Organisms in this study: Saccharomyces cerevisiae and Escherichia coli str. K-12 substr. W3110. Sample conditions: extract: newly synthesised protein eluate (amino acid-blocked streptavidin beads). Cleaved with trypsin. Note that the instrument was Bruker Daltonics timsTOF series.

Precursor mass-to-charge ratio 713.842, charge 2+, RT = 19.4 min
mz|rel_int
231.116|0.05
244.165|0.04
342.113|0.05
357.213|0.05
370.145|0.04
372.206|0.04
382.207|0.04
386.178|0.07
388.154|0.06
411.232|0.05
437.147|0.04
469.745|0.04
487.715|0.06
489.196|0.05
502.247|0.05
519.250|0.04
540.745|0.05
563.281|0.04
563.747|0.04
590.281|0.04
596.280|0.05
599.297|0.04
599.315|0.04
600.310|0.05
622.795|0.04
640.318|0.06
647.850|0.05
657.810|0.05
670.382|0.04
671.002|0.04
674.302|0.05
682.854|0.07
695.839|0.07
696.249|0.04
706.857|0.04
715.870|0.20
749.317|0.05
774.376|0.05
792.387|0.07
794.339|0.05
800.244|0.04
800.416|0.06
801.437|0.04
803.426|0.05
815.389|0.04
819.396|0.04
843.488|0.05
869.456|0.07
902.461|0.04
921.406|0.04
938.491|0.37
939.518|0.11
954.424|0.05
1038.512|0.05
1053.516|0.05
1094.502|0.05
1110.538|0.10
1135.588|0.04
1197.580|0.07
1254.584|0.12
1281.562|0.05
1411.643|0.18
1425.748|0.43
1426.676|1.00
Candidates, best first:
- TAGSGDPLEHESVK (confidence 90%)
Mods: none
Theoretical neutral mass: 1425.6736 Da
Explained intensity: 37%
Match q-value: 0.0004
Protein's organism: Escherichia coli
Peak labels:
parent+ 1426.676
y8+ 938.491
y12+ 1254.584
y10+ 1110.538
y11+ 1197.580
b6+ 489.196
y9+ 1053.516
y11++ 599.297
y5+ 599.315
y8++ 469.745
y11-H2O++ 590.281